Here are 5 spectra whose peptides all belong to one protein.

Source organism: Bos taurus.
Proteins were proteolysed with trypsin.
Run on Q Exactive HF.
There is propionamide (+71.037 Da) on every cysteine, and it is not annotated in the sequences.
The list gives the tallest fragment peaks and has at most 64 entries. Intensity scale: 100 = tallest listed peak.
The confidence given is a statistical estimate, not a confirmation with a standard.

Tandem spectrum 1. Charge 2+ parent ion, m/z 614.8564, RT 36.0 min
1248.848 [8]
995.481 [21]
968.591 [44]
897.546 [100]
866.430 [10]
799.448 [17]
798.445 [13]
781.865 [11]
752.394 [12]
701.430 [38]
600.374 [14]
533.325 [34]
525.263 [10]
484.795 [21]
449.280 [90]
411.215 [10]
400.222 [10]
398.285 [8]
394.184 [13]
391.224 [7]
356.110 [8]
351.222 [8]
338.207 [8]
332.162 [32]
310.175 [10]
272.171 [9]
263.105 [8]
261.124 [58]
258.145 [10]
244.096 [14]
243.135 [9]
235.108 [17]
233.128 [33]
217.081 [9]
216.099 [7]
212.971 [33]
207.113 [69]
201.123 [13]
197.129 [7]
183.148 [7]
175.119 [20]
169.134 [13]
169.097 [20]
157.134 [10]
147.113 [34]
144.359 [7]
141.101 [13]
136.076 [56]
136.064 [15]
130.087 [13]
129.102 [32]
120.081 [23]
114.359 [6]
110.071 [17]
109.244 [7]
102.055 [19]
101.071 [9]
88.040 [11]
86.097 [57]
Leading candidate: YPAPVTSLKPR
Est. probability: 0.99
Close rivals: none found
Marked peaks: {"86.097": "L/I immonium", "136.076": "Y immonium", "141.101": "int PA-CO", "169.097": "int PA", "169.134": "int PV-CO", "175.119": "y1", "197.129": "int PV", "201.123": "int VT", "233.128": "a2", "261.124": "b2", "272.171": "y2", "332.162": "b3", "351.222": "y6 2+", "449.280": "y8 2+", "484.795": "y9 2+", "533.325": "y10 2+", "701.430": "y6", "897.546": "y8", "968.591": "y9"}

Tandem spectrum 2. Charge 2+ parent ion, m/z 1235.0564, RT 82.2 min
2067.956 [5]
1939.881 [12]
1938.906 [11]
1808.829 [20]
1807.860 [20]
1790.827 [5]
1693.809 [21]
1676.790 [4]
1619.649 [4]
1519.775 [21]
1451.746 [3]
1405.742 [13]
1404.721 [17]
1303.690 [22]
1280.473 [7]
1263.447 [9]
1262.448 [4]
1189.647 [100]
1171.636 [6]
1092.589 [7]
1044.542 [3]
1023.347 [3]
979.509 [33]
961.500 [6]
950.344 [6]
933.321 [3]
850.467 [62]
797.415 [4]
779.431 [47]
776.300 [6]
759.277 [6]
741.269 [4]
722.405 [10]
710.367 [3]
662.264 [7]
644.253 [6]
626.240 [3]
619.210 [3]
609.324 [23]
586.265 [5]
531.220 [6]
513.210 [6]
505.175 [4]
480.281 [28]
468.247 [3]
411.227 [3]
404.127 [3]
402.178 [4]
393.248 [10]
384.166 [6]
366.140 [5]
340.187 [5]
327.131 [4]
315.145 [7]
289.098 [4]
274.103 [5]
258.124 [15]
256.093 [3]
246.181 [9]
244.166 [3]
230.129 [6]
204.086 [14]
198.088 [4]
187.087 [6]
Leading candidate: AWGSEMNCDTNPLEAGLESFVK
Est. probability: 0.99
Close rivals: none found
Marked peaks: {"230.129": "a2", "246.181": "y2", "256.093": "int GSE-H2O", "258.124": "b2", "274.103": "int GSE", "289.098": "int NC", "315.145": "b3", "340.187": "int PLE", "384.166": "b4-H2O", "393.248": "y3", "402.178": "b4", "411.227": "int PLEA", "468.247": "int PLEAG", "480.281": "y4", "505.175": "int NCDT", "513.210": "b5-H2O", "531.220": "b5", "609.324": "y5", "644.253": "b6-H2O", "662.264": "b6", "722.405": "y6", "759.277": "b7-NH3", "776.300": "b7", "779.431": "y7", "850.467": "y8", "933.321": "b8-NH3", "950.344": "b8", "961.500": "y9-H2O", "979.509": "y9", "1092.589": "y10", "1171.636": "y11-H2O", "1189.647": "y11", "1262.448": "b11-H2O", "1263.447": "b11-NH3", "1280.473": "b11", "1303.690": "y12", "1404.721": "y13", "1519.775": "y14", "1619.649": "b14", "1676.790": "y15-NH3", "1693.809": "y15", "1790.827": "y16-NH3", "1807.860": "y16", "1938.906": "y17", "2067.956": "y18"}

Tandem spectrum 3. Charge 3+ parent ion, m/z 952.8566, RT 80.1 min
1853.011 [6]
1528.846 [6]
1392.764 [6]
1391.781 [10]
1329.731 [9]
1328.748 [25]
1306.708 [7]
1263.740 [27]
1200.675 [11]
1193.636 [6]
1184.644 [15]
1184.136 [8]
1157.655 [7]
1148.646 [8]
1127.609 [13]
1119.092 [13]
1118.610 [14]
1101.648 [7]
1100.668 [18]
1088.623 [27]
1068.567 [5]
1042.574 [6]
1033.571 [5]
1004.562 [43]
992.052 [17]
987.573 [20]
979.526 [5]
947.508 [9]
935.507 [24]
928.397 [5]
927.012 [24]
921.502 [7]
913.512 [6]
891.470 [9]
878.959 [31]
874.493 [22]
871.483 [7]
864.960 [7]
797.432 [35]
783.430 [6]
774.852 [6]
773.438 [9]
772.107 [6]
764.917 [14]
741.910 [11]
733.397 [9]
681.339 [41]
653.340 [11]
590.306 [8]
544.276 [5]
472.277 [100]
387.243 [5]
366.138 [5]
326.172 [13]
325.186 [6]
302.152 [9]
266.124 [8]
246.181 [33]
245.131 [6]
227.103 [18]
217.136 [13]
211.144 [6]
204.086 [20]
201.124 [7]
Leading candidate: MIGLEHPLIPVQHQYIITSTIPEVK
Est. probability: 0.99
Close rivals: none found
Marked peaks: {"211.144": "int PL", "217.136": "a2", "227.103": "int PE", "245.131": "b2", "246.181": "y2", "266.124": "int QH", "302.152": "b3", "325.186": "int PVQ", "326.172": "int PEV", "472.277": "y4", "544.276": "b5", "590.306": "int PVQHQ", "653.340": "a6", "681.339": "b6", "733.397": "b13 2+", "764.917": "y13 2+", "773.438": "y7", "797.432": "b14 2+", "871.483": "y23 3+", "874.493": "y8", "878.959": "b15 2+", "891.470": "b8", "927.012": "y16 2+", "935.507": "b16 2+", "987.573": "y9", "992.052": "b17 2+", "1004.562": "b9", "1033.571": "b18-H2O 2+", "1042.574": "b18 2+", "1088.623": "y19 2+", "1100.668": "y10", "1127.609": "b20-H2O 2+", "1148.646": "y20-NH3 2+", "1184.136": "b21-H2O 2+", "1184.644": "b21-NH3 2+", "1200.675": "b11", "1263.740": "y11", "1306.708": "y23 2+", "1328.748": "b12", "1391.781": "y12", "1528.846": "y13", "1853.011": "y16"}

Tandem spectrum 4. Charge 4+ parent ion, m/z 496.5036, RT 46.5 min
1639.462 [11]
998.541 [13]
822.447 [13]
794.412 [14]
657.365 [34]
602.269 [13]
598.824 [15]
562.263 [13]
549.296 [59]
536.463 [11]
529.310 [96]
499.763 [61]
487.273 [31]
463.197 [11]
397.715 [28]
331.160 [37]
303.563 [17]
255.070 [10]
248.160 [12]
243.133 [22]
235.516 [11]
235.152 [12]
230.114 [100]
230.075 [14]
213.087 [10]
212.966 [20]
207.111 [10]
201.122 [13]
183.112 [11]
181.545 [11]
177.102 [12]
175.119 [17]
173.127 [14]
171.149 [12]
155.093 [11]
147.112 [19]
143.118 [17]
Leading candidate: LEEETGQVVGFHQPGSIR
Est. probability: 0.99
Close rivals: none found
Marked peaks: {"173.127": "int SI-CO", "175.119": "y1", "183.112": "int SI-H2O", "201.122": "int SI", "243.133": "b2", "397.715": "y7 2+", "499.763": "y9 2+", "529.310": "y5", "549.296": "y10 2+", "598.824": "y11 2+", "602.269": "b5", "657.365": "y6", "794.412": "y7"}

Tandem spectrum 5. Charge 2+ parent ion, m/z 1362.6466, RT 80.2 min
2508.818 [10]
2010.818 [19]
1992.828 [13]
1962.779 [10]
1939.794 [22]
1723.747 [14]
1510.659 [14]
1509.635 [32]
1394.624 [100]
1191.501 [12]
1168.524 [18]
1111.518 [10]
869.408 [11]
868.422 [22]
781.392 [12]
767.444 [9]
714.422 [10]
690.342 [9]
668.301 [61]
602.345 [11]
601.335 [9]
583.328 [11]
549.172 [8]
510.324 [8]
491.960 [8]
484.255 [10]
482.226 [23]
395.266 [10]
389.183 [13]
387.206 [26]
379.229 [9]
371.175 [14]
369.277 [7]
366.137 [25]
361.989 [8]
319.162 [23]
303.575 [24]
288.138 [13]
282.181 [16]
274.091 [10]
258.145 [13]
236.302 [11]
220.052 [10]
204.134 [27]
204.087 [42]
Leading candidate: LVCLTLATDDVDPEGNESIWYDGK
Est. probability: 0.90
Close rivals: none found
Marked peaks: {"204.134": "y2", "288.138": "int CL", "319.162": "y3", "371.175": "int CLT-H2O", "387.206": "b3", "389.183": "int CLT", "482.226": "y4", "583.328": "b5-H2O", "601.335": "b5", "668.301": "y5", "714.422": "b6", "767.444": "b7-H2O", "781.392": "y6", "868.422": "y7", "1111.518": "y9", "1168.524": "y10", "1394.624": "y12", "1509.635": "y13", "1723.747": "y15", "1939.794": "y17", "1992.828": "y18-H2O", "2010.818": "y18"}

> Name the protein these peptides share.
Dimethylglycine dehydrogenase (DMGDH, F1MDJ6).

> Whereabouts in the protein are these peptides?
LEEETGQVVGFHQPGSIR (119-136), YPAPVTSLKPR (215-225), MIGLEHPLIPVQHQYIITSTIPEVK (258-282), AWGSEMNCDTNPLEAGLESFVK (726-747), LVCLTLATDDVDPEGNESIWYDGK (772-795).

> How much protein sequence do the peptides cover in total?
Residues covered: 100; residues in the protein: 899; coverage: 11%.